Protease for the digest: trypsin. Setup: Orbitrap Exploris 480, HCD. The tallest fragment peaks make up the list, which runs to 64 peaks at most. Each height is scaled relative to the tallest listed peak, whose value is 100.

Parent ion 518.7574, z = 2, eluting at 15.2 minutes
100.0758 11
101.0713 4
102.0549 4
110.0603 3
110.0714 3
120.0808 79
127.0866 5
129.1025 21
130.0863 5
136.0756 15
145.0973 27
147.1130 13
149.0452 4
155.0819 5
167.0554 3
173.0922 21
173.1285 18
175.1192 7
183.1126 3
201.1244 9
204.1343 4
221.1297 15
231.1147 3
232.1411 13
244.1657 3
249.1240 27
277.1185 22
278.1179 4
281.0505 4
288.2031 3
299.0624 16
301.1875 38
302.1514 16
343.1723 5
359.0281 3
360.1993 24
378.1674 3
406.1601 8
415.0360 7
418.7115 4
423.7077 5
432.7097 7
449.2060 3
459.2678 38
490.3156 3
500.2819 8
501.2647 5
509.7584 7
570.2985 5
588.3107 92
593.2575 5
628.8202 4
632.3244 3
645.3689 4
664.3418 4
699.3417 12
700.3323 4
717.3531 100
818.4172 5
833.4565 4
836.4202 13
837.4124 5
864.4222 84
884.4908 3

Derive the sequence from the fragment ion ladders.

The 2+ precursor ion, m/z 518.7574, has neutral mass 1035.500 Da.

y series, C-terminal residue first, counted from water plus a proton (19.018):
y1 175.1192: +156.1014 = R
y2 232.1411: +57.0219 = G
y3 360.1993: +128.0582 = Q
y4 459.2678: +99.0685 = V
y5 588.3107: +129.0429 = E
y6 717.3531: +129.0424 = E
y7 864.4222: +147.0691 = F
The whole peptide (MH+) lies 172.09 above the last y ion, matching perhaps A + T (order unknown)

The b ladder begins at 1.007 (a proton) and is read from the N-terminus:
b2 173.0922: +172.0849 = perhaps A + T (order unknown)
b4 449.2060: +276.1138 = perhaps E + F (order unknown)

So far the sequence reads <172.0849>FEEVQGR, with masses in place of the unread parts.

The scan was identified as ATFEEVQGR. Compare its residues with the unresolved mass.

AT weighs 172.085, for the gap of 172.0849.
Its calculated mass is 1035.499 Da, and the precursor gives 1035.500.

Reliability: 0.99
Fragment matches: 101.0713 (imm Q), 102.0549 (imm E), 120.0808 (imm F), 145.0973 (a2), 155.0819 (b2-H2O), 173.0922 (b2), 175.1192 (y1), 221.1297 (TF-CO internal), 231.1147 (TF-H2O internal), 232.1411 (y2), 249.1240 (TF internal), 277.1185 (FE internal), 302.1514 (b3-H2O), 343.1723 (y3-NH3), 360.1993 (y3), 378.1674 (TFE internal), 406.1601 (FEE internal), 423.7077 (y7-H2O++), 432.7097 (y7++), 449.2060 (b4), 459.2678 (y4), 570.2985 (y5-H2O), 588.3107 (y5), 699.3417 (y6-H2O), 700.3323 (y6-NH3), 717.3531 (y6), 864.4222 (y7)